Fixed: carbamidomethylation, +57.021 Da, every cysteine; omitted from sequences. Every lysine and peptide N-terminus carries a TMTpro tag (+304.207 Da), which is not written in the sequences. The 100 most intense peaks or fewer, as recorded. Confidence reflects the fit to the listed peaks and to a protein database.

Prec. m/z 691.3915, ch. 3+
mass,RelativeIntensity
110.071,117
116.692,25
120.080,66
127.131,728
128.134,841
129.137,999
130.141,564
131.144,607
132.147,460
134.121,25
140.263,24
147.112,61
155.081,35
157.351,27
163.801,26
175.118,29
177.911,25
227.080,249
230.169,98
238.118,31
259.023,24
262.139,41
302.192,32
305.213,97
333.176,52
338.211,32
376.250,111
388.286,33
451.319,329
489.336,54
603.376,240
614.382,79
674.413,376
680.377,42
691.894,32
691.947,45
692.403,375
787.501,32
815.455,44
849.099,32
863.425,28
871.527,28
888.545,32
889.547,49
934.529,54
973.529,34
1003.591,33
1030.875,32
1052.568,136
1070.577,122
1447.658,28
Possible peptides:
* ALNAITNPGTNSYK	weak, 50%
* ALNALTNPGTNSYK	weak, 50%
The I/L forms fit the peaks equally well.
Ion assignments (first sequence): 129.137 = reporter ion, 128.134 = reporter ion, 127.131 = reporter ion, 131.144 = reporter ion, 130.141 = reporter ion, 132.147 = reporter ion, 674.413 = b4, 451.319 = y1, 603.376 = b3, 1052.568 = y7-H2O, 1070.577 = y7, 376.250 = b1, 305.213 = tag ion, 614.382 = y2, 489.336 = b2, 815.455 = y4, 155.081 = int. PG, 973.529 = y6, 787.501 = b5, 888.545 = b6

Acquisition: Protein digestion was performed with trypsin. These spectra were measured on Orbitrap Exploris 480. Multiply charged fragments may be listed at their singly charged m/z, since the data were charge-deconvoluted.